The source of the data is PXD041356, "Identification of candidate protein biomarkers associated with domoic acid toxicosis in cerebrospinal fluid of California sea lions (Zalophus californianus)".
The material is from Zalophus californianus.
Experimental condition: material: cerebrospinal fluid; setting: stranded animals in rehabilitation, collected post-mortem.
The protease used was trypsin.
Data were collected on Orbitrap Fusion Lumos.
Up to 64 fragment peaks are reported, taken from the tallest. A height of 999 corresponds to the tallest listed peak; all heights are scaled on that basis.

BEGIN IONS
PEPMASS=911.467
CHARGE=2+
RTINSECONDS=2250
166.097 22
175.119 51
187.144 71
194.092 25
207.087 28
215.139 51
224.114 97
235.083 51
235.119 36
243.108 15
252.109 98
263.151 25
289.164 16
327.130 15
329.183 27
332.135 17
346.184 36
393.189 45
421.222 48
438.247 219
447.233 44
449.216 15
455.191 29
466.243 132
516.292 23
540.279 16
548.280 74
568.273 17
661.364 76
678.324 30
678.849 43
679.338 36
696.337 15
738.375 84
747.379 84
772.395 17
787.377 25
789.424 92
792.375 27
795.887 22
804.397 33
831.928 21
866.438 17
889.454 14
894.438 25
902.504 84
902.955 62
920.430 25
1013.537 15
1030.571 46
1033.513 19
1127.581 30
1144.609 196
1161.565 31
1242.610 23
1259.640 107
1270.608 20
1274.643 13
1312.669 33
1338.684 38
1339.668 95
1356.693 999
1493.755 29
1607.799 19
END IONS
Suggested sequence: TLNHPDNQLQLTTGNR
Certainty: 99%
Mods: none; Bonds covered: 14 of 15; Protein: Alpha-1-antitrypsin (LOC113909083, A0A6P9FKJ0); Position in protein: 129-144; Species: Zalophus californianus; Precursor neutral mass: 1820.919 Da; Order not fixed by the main ion series: T1-L2
Annotated peaks:
* 175.119 = y1
* 187.144 = a2
* 215.139 = b2
* 224.114 = NH-CO internal
* 235.119 = HP internal
* 243.108 = NQ internal
* 252.109 = NH internal
* 289.164 = y2
* 327.130 = PDN internal
* 329.183 = b3
* 346.184 = y3
* 438.247 = a4
* 447.233 = y4
* 449.216 = b4-NH3
* 455.191 = PDNQ internal
* 466.243 = b4
* 548.280 = y5
* 568.273 = PDNQL internal
* 661.364 = y6
* 678.324 = b6
* 678.849 = y12 2+
* 679.338 = b12-H2O 2+
* 696.337 = PDNQLQ internal
* 738.375 = y13-H2O 2+
* 747.379 = y13 2+
* 772.395 = y7-NH3
* 789.424 = y7
* 792.375 = b7
* 795.887 = y14-NH3 2+
* 804.397 = y14 2+
* 902.504 = y8
* 902.955 = parent-NH3 2+
* 920.430 = b8
* 1013.537 = y9-NH3
* 1030.571 = y9
* 1033.513 = b9
* 1127.581 = y10-NH3
* 1144.609 = y10
* 1161.565 = b10
* 1242.610 = y11-NH3
* 1259.640 = y11
* 1274.643 = b11
* 1338.684 = y12-H2O
* 1339.668 = y12-NH3
* 1356.693 = y12
* 1493.755 = y13
* 1607.799 = y14